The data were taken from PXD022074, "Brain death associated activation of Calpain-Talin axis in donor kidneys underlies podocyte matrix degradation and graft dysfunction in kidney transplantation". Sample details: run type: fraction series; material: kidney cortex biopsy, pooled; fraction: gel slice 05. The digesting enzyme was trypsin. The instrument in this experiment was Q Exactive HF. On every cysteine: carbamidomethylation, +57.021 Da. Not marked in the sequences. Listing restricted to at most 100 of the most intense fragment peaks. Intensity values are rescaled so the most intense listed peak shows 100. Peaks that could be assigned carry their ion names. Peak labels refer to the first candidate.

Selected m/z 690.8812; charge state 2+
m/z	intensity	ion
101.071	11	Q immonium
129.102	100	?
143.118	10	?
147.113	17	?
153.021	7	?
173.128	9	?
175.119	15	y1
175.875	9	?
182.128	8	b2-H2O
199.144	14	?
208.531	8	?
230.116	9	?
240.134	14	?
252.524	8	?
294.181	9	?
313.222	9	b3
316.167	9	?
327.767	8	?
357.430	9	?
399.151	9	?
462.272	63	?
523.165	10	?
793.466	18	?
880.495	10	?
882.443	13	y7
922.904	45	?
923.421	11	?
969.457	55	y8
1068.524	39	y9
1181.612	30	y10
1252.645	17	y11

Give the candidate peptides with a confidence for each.
1. KALVSSESYLQR	99%

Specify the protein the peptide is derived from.
Rho guanine nucleotide exchange factor 5 (ARHGEF5, Q12774), residues 1132 to 1143.

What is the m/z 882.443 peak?
That's y7 at m/z 882.443, in other words the last 7 residues (SESYLQR), charge 1+.

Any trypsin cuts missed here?
1, C-terminal to K1.